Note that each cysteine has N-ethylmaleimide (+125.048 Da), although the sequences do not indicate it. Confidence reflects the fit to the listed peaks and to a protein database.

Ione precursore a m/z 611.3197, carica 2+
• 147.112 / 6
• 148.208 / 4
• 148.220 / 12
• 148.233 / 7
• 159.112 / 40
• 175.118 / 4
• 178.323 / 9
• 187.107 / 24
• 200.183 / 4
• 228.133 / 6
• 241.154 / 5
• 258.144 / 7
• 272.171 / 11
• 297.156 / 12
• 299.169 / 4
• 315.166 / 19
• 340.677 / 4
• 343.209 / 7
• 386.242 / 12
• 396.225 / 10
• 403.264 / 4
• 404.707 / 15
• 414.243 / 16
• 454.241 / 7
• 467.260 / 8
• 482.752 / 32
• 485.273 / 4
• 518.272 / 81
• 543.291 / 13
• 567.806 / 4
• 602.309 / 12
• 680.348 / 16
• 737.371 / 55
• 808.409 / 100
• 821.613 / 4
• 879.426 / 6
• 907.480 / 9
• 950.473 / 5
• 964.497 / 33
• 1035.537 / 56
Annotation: 159.112 a2, 175.118 y1, 187.107 b2, 228.133 internal-VAG, 258.144 b3, 272.171 y2, 297.156 b4-H2O, 315.166 b4, 340.677 y6²⁺, 343.209 y3, 396.225 b5-H2O, 404.707 b9²⁺, 414.243 y4, 454.241 y9²⁺, 467.260 b6-H2O, 482.752 y10²⁺, 485.273 b6, 518.272 y11²⁺, 543.291 y5, 567.806 y12²⁺, 602.309 parent-H2O²⁺, 680.348 y6, 737.371 y7, 808.409 b9, 879.426 b10, 907.480 y9, 950.473 b11, 964.497 y10, 1035.537 y11
Peptide call: SVAGVAGHEAAPR [99%]
Elemental formula: C51H84N18O17
Precursor mass error: -1.1 ppm
Share of listed intensity explained: 90%
Bonds covered: 11 of 12
Observed mass: 1220.625 Da
Termini: one end was not made by the enzyme
Residues the ladder does not order: V5-A6

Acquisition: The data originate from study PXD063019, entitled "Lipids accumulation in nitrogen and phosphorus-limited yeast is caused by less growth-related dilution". The study's record names Yarrowia lipolytica and Rhodotorula toruloides. Sample details: strain: IFO0880; material: cells; method: label-free data-dependent acquisition, Orbitrap Fusion Lumos. Protein digestion was performed with trypsin. The technique used to fragment the peptides was HCD.